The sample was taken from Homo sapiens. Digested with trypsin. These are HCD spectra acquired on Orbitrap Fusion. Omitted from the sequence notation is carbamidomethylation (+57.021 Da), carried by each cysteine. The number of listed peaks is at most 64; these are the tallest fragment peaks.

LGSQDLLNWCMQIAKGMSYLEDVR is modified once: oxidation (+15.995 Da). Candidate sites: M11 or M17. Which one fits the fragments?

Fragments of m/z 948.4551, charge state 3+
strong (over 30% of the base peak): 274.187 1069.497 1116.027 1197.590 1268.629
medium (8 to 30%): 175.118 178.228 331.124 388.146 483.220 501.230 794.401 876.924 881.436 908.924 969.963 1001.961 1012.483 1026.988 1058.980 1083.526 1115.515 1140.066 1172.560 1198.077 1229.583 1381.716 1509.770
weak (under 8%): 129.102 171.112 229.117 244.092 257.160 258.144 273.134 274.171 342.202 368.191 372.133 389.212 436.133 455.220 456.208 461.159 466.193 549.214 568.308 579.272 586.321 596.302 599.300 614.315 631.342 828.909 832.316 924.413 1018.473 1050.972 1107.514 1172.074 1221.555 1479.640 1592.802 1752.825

The answer is M11, corresponding to LGSQDLLNWCM[+15.9949]QIAKGMSYLEDVR. Looking at y9+ at 1069.497, y10+ at 1197.590 and y11+ at 1268.629, the match is with M11, not with M17.

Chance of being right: 0.99
Assigned peaks: 1069.497 = y9+, 274.187 = y2+, 1268.629 = y11+, 1197.590 = y10+, 1058.980 = y17++, 501.230 = b5+, 881.436 = y7+, 1026.988 = y17-CH4SO++, 1381.716 = y12+, 1001.961 = y16++, 1012.483 = y8+, 1115.515 = y18++, 908.924 = y15++, 1083.526 = y18-CH4SO++, 331.124 = int. SQD, 483.220 = b5-H2O+, 175.118 = y1+, 1229.583 = y20++, 876.924 = y15-CH4SO++, 388.146 = int. GSQD, 969.963 = y16-CH4SO++, 1140.066 = y19-CH4SO++, 794.401 = y6+, 1509.770 = y13+, 342.202 = int. DLL, 599.300 = y10++, 596.302 = b6-H2O+, 171.112 = b2+, 614.315 = b6+, 828.909 = y14++, 257.160 = y2-NH3+, 244.092 = int. QD, 1592.802 = y14-CH4SO+, 631.342 = y5+, 258.144 = b3+, 229.117 = int. DL, 1172.074 = y19++, 368.191 = b4-H2O+, 586.321 = a6+, 549.214 = int. CM[+15.9949]QI, 389.212 = y3+, 436.133 = int. CM[+15.9949]Q, 461.159 = int. NWC